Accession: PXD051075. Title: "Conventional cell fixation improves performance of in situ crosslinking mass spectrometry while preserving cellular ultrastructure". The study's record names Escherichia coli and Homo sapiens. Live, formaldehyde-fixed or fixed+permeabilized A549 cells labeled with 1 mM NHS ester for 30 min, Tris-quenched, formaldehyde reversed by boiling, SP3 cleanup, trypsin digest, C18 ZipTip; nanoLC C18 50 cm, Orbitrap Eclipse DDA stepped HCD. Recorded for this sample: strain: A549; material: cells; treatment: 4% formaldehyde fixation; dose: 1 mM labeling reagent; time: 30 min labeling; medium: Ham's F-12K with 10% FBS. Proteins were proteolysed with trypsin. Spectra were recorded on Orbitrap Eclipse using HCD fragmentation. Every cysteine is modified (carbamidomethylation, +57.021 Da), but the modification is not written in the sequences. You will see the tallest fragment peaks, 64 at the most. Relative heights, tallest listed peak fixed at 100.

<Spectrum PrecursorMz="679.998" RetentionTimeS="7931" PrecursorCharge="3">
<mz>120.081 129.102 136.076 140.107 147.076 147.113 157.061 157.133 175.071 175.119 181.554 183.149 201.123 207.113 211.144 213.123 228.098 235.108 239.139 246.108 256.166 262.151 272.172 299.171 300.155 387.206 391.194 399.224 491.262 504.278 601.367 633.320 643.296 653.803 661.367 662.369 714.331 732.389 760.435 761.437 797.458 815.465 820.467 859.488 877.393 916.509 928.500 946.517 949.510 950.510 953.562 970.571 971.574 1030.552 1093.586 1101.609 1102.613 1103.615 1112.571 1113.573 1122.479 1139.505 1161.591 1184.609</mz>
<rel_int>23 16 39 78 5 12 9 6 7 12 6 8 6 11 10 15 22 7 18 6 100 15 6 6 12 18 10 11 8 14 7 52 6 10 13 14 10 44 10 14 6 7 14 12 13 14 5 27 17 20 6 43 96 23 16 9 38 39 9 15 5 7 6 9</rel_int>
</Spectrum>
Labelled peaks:
175.119  y1+
262.151  y2+
391.194  y3+
504.278  y4+
633.320  y5+
732.389  y6+
916.509  y7+
1030.552  y8+
1161.591  y9+
300.155  b2+
399.224  b3+
643.296  b5+
714.331  b6+
877.393  b7+
1122.479  b9+
653.803  b10++
157.133  a1+
136.076  imm Y
Match: K[+56.0262]DVDEAYMNK[+56.0262]VELESR - 0.65; or [+56.0262]-KDVDEAYMNK[+56.0262]VELESR - 0.10
These differ only in where the modification sits.